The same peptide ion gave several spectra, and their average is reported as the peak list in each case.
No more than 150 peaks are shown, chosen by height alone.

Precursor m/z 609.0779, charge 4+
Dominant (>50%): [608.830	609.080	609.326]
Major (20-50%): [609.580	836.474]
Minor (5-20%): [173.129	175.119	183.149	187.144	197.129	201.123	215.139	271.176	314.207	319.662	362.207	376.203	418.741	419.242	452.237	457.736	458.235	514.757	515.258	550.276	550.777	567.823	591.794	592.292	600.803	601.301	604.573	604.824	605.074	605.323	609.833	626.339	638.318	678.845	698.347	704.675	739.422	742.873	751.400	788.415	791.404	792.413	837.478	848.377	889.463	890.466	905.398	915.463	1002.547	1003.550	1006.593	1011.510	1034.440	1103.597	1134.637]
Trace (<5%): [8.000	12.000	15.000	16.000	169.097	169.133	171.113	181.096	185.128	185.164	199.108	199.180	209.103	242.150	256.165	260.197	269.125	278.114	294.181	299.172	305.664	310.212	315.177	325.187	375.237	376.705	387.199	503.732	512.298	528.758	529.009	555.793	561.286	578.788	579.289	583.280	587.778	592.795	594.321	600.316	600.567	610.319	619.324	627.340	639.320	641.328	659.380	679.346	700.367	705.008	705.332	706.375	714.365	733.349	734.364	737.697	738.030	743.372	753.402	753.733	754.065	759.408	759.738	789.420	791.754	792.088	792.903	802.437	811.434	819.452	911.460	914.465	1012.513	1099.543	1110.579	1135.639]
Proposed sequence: TGRHWLYNATVGAGLPINHTVR
Certainty: near certain
Chemical formula: C109H169N35O29; Share of listed intensity explained: 59%; Source protein: Bifunctional aspartokinase/homoserine dehydrogenase 2 (metL, P00562); Protein positions: 593-614; Taxon: Escherichia coli; Stretches of unproven order: T1-R3, T20-V21
Peak identities:
m/z 175.119: y1
m/z 375.237: y3
m/z 512.298: y4
m/z 626.339: y5
m/z 739.422: y6
m/z 836.474: y7
m/z 418.741: y7²⁺
m/z 1134.637: y11
m/z 567.823: y11²⁺
m/z 315.177: b3
m/z 452.237: b4
m/z 638.318: b5
m/z 319.662: b5²⁺
m/z 751.400: b6
m/z 376.203: b6²⁺
m/z 914.465: b7
m/z 457.736: b7²⁺
m/z 514.757: b8²⁺
m/z 1099.543: b9
m/z 550.276: b9²⁺
m/z 600.803: b10²⁺
m/z 678.845: b12²⁺
m/z 714.365: b13²⁺
m/z 742.873: b14²⁺
m/z 819.452: y7-NH3
m/z 591.794: b10-H2O²⁺
m/z 610.319: a5
m/z 604.573: precursor-H2O⁴⁺
m/z 604.824: precursor-NH3⁴⁺
m/z 609.080: precursor⁴⁺
m/z 171.113: int(GL)
m/z 173.129: int(TV-CO)
m/z 201.123: int(TV)
m/z 242.150: int(AGL)
m/z 278.114: int(YN)
m/z 299.172: int(GAGL)
m/z 325.187: int(PIN)
m/z 376.705: b6²⁺ 13C
m/z 419.242: y7²⁺ 13C
m/z 458.235: b7²⁺ 13C
m/z 515.258: b8²⁺ 13C
m/z 550.777: b9²⁺ 13C
m/z 592.292: b10-H2O²⁺ 13C
m/z 592.795: b10-H2O²⁺ 13C2
m/z 601.301: b10²⁺ 13C
m/z 605.074: precursor-NH3⁴⁺ 13C
m/z 605.323: precursor-NH3⁴⁺ 13C2
m/z 609.326: precursor⁴⁺ 13C
m/z 609.580: precursor⁴⁺ 13C2
m/z 609.833: precursor⁴⁺ 13C3
m/z 627.340: y5 13C
m/z 639.320: b5 13C
m/z 679.346: b12²⁺ 13C
m/z 743.372: b14²⁺ 13C
m/z 837.478: y7 13C
m/z 1135.639: y11 13C

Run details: The sample material stems from Escherichia coli. These are HCD spectra.